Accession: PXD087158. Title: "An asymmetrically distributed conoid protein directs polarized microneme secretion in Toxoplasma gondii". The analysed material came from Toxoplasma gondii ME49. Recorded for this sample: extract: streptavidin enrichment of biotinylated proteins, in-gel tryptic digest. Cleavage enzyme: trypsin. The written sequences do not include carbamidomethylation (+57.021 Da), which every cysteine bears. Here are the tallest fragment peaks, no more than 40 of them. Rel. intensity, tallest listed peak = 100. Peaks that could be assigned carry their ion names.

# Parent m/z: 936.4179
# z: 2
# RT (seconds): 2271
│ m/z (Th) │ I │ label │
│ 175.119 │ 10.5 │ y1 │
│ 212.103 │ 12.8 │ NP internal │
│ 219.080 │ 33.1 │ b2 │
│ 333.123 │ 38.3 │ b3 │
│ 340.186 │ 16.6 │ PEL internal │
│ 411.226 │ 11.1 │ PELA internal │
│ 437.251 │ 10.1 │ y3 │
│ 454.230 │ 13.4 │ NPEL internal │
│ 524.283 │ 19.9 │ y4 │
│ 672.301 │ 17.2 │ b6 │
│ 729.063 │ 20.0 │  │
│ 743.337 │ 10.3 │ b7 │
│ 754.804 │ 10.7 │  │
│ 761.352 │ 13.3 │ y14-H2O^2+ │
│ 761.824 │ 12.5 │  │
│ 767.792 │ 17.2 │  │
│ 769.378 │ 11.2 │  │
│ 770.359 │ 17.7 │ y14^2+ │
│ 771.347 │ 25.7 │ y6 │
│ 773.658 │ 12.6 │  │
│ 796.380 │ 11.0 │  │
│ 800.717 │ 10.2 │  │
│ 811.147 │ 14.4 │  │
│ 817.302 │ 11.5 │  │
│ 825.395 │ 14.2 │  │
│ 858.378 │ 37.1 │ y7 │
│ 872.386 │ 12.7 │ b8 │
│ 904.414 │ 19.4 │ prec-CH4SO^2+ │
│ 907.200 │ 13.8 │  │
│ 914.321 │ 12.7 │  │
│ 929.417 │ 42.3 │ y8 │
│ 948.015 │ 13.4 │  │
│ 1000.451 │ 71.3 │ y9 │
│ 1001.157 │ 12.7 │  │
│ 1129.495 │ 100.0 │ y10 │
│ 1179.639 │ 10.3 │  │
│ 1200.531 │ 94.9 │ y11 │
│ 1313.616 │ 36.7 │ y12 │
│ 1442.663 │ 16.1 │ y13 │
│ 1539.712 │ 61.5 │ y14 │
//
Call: AM(+15.99)NPELAEAASSCSVYR
Posterior probability: 0.99
Mods: oxidation on M2
Elemental formula: C76H122N22O29S2
Error: +1.2 ppm
Matched intensity: 78%
Bond coverage: 13 of 16
Organism: Toxoplasma gondii
Residues the ladder does not order: A1-M2, S12-C13, V15-Y16